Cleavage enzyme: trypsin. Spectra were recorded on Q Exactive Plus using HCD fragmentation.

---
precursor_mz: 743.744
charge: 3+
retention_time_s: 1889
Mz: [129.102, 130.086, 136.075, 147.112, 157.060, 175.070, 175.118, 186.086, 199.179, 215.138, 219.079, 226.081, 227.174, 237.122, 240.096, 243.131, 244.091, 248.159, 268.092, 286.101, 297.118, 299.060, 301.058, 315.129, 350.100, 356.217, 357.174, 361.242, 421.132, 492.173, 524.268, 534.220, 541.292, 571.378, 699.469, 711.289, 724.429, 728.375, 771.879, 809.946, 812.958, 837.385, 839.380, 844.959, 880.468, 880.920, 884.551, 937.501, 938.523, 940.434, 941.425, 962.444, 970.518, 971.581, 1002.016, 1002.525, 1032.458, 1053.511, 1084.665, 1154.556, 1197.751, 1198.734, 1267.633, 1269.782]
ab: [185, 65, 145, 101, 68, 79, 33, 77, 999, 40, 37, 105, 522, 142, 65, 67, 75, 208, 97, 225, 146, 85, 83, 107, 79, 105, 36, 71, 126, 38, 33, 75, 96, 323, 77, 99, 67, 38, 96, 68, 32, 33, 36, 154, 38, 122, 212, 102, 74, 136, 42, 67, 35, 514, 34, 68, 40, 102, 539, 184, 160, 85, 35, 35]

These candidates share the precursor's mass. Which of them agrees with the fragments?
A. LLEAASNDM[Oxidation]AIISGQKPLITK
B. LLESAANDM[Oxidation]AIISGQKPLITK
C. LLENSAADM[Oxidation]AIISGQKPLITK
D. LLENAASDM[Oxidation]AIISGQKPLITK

Choose D, LLENAASDM[Oxidation]AIISGQKPLITK.

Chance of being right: 0.99
Peak identities: y1 (147.112), y2 (248.159), y3 (361.242), y5 (571.378), y6 (699.469), y8 (884.551), y9 (971.581), y10 (1084.665), y11 (1197.751), y16^2 (844.959), y17^2 (880.468), y18^2 (937.501), y19^2 (1002.016), b2 (227.174), b3 (356.217), b5 (541.292), b10 (1032.458), y1-H2O (129.102), y1-NH3 (130.086), y16-CH4SO^2 (812.958), b5-NH3 (524.268), a2 (199.179), internal NA (186.086), internal IT (215.138), internal M[Oxidation]A (219.079), internal EN-H2O (226.081), internal LE (243.131), internal EN (244.091), internal ENA-H2O (297.118), internal ENA (315.129), internal SDM[Oxidation] (350.100), internal LEN (357.174), y19^2 isotope (1002.525)